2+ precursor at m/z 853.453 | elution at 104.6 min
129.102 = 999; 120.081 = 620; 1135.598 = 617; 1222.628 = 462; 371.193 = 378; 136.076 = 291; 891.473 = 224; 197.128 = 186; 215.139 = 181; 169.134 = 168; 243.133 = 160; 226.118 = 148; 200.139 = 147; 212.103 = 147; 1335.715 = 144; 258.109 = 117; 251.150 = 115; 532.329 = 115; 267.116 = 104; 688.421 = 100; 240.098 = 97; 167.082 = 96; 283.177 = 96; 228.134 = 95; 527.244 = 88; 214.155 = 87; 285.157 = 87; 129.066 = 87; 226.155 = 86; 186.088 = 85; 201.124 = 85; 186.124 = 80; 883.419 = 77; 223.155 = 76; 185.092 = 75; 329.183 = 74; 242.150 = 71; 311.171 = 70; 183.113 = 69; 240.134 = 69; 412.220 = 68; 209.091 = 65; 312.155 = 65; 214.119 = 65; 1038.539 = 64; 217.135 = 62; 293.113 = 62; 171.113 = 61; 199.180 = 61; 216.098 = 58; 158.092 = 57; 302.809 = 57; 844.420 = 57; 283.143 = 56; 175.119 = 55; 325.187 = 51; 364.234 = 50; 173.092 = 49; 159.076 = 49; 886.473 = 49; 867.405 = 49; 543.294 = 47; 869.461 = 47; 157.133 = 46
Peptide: LEQISPFPFDLIMR
Confidence in the match: very high
Other candidates: none found
Elemental formula: C80H124N18O21S
Theoretical neutral mass: 1704.8909 Da
Share of listed intensity explained: 38%
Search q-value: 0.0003
Neutral mass: 1704.891 Da
Order taken from the database: L1-E2, P8-D10, L11-M13
Fragment ions: {"imm F": 120.081, "y1-NH3": 158.092, "y1": 175.119, "a2": 215.139, "b2": 243.133, "int(QIS-H2O)": 311.171, "int(QIS)": 329.183, "b3": 371.193, "y4": 532.329, "y7": 891.473, "y8": 1038.539, "y9": 1135.598, "y10": 1222.628, "y11": 1335.715}

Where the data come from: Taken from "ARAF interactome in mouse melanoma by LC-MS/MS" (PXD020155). Sample: Mus musculus. Sample details: strain: NRAS-mutated mouse melanoma cells; material: cultured melanoma cells; medium: HAM F-12 with 10% fetal bovine serum; extract: anti-ARAF immunoprecipitation, on-bead tryptic digest. Proteolytic enzyme: trypsin. Note that the data were acquired on Q Exactive HF-X with HCD fragmentation.